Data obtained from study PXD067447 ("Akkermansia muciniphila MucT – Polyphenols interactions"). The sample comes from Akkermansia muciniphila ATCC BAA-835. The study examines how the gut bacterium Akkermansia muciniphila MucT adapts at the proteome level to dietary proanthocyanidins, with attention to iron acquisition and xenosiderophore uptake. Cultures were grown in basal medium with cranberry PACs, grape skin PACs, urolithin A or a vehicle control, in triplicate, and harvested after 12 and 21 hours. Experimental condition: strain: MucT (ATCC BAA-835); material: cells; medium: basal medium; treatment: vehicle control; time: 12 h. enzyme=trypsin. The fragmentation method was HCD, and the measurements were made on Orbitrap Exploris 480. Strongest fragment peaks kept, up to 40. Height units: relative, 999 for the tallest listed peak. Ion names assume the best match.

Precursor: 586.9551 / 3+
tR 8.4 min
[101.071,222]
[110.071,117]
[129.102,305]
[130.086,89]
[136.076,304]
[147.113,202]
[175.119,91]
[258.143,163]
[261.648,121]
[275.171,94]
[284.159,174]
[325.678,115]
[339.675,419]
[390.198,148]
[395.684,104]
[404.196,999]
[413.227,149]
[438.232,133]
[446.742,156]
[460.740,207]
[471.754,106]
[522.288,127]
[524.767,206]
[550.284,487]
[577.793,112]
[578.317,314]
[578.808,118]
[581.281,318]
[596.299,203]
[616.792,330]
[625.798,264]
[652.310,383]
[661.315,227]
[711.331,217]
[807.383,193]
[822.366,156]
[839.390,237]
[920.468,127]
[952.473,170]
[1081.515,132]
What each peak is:
y1 147.113
y2 275.171
y3 438.232
y5 596.299
y6 711.331
y7 839.390
y8 952.473
y9 1081.515
b3 413.227
b4 550.284
b5++ 339.675
b6 807.383
b6++ 404.196
b7 920.468
b7++ 460.740
b8++ 524.767
b10++ 625.798
b11++ 661.315
y1-H2O 129.102
y1-NH3 130.086
y2-NH3 258.143
y7-NH3 822.366
b6-NH3++ 395.684
b10-H2O++ 616.792
b11-H2O++ 652.310
a4 522.288
precursor-NH3+++ 581.281
imm(Q) 101.071
imm(H) 110.071
imm(Y) 136.076
Candidate sequences:
- RQQHQEIQDSAYQK - very strong
Calculated monoisotopic mass: 1757.8445 Da
Precursor mass error: -0.6 ppm
Source protein: Chromosome partition protein Smc (Amuc_0706, B2UQ08)
Species: Akkermansia muciniphila
Observed mass: 1757.843 Da
Residues whose order the peaks leave open: R1-Q3